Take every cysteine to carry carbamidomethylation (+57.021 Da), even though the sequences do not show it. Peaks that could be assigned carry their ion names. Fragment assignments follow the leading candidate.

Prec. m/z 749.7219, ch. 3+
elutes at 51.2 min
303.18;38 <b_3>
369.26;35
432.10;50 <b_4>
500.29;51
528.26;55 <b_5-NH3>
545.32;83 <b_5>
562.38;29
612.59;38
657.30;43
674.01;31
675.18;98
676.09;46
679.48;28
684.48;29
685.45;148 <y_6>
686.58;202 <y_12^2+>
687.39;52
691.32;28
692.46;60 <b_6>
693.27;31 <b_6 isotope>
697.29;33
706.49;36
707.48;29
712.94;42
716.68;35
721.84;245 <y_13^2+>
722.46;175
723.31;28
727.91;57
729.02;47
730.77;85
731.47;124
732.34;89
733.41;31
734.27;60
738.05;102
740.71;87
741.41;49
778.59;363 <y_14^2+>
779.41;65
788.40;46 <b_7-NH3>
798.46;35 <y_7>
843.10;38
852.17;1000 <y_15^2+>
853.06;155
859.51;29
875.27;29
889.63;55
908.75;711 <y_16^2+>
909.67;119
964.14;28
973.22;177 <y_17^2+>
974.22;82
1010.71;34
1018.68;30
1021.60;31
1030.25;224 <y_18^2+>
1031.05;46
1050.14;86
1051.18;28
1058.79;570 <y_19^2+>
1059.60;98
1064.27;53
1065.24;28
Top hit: MGNELFLAFTTSHLPLAEQK, probability 0.99
Monoisotopic mass: 2246.1405 Da
Error: +1.5 ppm
Bond coverage: 10 of 19
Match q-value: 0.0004
Precursor neutral mass: 2246.144 Da

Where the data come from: Instrument: Orbitrap Fusion ETD; fragmentation: CID. Low-resolution MS/MS; allow 0.5 m/z on fragment masses. No biological sample was used; the peptides were synthesised.